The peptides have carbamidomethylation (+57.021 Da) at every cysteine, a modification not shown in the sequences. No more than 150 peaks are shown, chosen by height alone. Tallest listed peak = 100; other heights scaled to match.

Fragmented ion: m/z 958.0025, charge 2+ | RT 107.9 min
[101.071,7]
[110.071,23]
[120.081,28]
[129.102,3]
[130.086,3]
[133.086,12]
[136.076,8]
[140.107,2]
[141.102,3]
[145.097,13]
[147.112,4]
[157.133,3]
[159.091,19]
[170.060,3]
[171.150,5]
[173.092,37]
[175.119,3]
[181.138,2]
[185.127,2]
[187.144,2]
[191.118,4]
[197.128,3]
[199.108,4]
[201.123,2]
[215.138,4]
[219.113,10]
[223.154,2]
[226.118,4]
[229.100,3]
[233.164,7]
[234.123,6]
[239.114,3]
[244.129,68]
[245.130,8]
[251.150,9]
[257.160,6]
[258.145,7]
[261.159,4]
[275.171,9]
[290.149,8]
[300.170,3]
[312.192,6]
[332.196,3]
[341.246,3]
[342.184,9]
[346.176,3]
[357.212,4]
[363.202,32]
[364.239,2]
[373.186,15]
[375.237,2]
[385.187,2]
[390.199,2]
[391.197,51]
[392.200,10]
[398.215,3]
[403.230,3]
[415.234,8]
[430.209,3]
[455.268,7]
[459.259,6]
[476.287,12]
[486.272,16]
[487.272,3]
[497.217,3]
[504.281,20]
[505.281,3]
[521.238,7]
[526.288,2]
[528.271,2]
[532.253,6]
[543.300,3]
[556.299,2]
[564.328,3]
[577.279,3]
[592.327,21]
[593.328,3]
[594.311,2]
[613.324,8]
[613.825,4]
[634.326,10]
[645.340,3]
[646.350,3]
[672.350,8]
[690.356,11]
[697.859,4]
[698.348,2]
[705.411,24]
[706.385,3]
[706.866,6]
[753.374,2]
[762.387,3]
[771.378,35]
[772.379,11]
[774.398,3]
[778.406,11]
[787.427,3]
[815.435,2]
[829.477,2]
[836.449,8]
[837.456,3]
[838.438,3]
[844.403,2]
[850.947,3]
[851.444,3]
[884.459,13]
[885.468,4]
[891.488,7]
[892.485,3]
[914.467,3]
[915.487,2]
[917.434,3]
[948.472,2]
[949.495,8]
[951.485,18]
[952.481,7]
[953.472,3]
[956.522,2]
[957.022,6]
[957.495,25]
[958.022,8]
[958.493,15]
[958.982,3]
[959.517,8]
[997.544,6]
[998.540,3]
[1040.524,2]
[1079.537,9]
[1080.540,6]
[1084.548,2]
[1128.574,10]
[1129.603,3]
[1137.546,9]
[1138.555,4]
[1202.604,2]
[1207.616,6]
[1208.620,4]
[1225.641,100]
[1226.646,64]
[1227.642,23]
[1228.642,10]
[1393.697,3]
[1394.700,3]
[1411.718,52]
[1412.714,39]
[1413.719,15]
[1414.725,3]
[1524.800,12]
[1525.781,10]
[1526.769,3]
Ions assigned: y1 (147.112); y2 (275.171); y3 (390.199); y4 (521.238); y5 (634.326); y6 (771.378); y7 (884.459); y8 (997.544); y9 (1128.574); y10 (1225.641); y10 2+ (613.324); y11 (1411.718); y12 (1524.800); y13 2+ (836.449); b2 (173.092); b3 (244.129); b4 (391.197); b5 (504.281); b6 (690.356); b13 (1525.781); y1-H2O (129.102); y1-NH3 (130.086); y2-H2O (257.160); y2-NH3 (258.145); y6-H2O (753.374); y10-H2O (1207.616); y11-H2O (1393.697); y11-NH3 2+ (697.859); b3-H2O (226.118); b4-H2O (373.186); b5-H2O (486.272); b6-H2O (672.350); a2 (145.097); a4 (363.202); a5 (476.287); precursor-NH3 2+ (949.495); internal-AF-CO (191.118); internal-AF (219.113); internal-IH-CO (223.154); internal-PM (229.100); internal-FI-CO (233.164); internal-ML (245.130); internal-IH (251.150); internal-FI (261.159); internal-AAF (290.149); internal-IW (300.170); internal-AFI (332.196); internal-PML (342.184); internal-AAFI (403.230); internal-PMLI (455.268); internal-HIMD (497.217); internal-PMLIH (592.327); internal-PMLIHI (705.411); imm(Q) (101.071); imm(H) (110.071); imm(F) (120.081); imm(W) (159.091); b4 iso1 (392.200); b5-H2O iso1 (487.272); b5 iso1 (505.281); internal-PMLIH iso1 (593.328); y10 2+ iso1 (613.825); y6 iso1 (772.379); y7 iso1 (885.468); y8 iso1 (998.540); y10-H2O iso1 (1208.620); y10 iso1 (1226.646); y10 iso2 (1227.642); y10 iso3 (1228.642); y11-H2O iso1 (1394.700); y11 iso1 (1412.714); y11 iso2 (1413.719); y11 iso3 (1414.725)
Best hit: TAAFIWPMLIHIMDQK
Reliability: 0.99
Modifications: none; Calculated mass: 1913.9896 Da; Cleavages seen: 14 of 15; Neutral mass: 1913.990 Da

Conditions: Source species: Homo sapiens. Conditions of this sample: material: cultured cells; method: SILAC triplex (light, medium, heavy), Q Exactive HCD DDA; mixed cell types: embryonic stem cells, embryonic stem cell-derived MSC, bone marrow-derived MSC; extract: nuclear protein fraction; fraction: 8. The protein sample was treated with trypsin for digestion. Fragmentation mode: HCD.